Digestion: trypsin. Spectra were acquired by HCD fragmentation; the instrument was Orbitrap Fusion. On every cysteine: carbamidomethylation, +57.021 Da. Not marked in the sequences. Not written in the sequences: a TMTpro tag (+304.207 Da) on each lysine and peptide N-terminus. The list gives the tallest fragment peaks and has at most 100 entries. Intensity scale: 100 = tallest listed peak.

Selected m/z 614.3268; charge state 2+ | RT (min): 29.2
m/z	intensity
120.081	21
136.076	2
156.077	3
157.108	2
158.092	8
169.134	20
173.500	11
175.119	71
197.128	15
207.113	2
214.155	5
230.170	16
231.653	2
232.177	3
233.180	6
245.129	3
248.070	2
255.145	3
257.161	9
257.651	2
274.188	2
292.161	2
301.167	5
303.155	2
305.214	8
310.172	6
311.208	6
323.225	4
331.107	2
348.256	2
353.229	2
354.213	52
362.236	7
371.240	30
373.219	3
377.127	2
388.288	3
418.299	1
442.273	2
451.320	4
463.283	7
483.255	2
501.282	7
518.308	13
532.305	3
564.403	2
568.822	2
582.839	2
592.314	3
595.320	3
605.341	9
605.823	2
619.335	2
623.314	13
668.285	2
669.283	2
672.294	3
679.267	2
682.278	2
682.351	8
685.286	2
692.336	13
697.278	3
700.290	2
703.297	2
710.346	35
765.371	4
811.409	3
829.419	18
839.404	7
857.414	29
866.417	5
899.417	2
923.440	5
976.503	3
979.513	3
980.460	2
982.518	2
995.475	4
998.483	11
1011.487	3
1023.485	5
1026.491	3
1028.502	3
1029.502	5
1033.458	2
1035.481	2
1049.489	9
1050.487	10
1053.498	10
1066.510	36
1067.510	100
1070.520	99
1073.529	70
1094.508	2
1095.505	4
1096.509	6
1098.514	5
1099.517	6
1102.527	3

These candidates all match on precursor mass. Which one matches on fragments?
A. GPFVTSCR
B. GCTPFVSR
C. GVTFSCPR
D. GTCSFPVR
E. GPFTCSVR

GTCSFPVR, candidate D. Matching b and y ions: 3 for A, 5 for B, 3 for C, 12 for D and 4 for E.

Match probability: 99%
Ions assigned: y1 = 175.12; y2 = 274.19; y3 = 371.24; y4 = 518.31; y5 = 605.34; y6 = 765.37; y7 = 866.42; b1 = 362.24; b2 = 463.28; b3 = 623.31; b4 = 710.35; b5 = 857.41; y1-H2O = 157.11; y1-NH3 = 158.09; y2-NH3 = 257.16; y3-H2O = 353.23; y3-NH3 = 354.21; y4-NH3 = 501.28; b4-H2O = 692.34; b5-H2O = 839.40; a3 = 595.32; a4 = 682.35; a5 = 829.42; immonium F = 120.08; tag ion = 305.21